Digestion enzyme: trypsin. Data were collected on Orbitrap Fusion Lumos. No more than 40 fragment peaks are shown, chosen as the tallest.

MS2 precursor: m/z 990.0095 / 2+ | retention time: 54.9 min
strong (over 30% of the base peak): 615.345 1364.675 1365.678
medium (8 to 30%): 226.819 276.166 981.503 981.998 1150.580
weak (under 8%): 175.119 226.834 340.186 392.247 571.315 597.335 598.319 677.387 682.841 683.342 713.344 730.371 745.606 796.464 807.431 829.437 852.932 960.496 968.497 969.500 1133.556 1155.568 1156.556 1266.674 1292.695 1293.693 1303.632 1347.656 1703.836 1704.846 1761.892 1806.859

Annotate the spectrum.
* 175.12 = y1 +R
* 276.17 = y2 +T
* 615.35 = y5 +PIE
* 730.37 = y6 +D
* 829.44 = y7 +V
* 1155.57 = y10 +PND
* 392.25 = b1 +(tmtpro)-S
* 677.39 = b3 +ER
* 1150.58 = b7
* 1364.68 = b9 +VD
* 682.84 = b9 2+
* 597.34 = y5-H2O
* 598.32 = y5-NH3
* 713.34 = y6-NH3
* 807.43 = b4-NH3
* 1133.56 = b7-NH3
* 1347.66 = b9-NH3
* 981.50 = precursor-NH3 2+
* 340.19 = int(PIE)
* 683.34 = b9 2+ isotope
* 1365.68 = b9 isotope

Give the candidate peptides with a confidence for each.
(tmtpro)-SERFPNDVDPIETR
Estimated confidence: confident
Also possible: nothing close

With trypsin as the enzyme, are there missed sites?
1 (after R3).

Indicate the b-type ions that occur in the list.
b1, b3, b7 and b9.

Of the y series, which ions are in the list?
y1, y2, y5, y6, y7 and y10.

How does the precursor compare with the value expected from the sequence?
That is an error of -1.8 ppm, since the calculated m/z is 990.0113.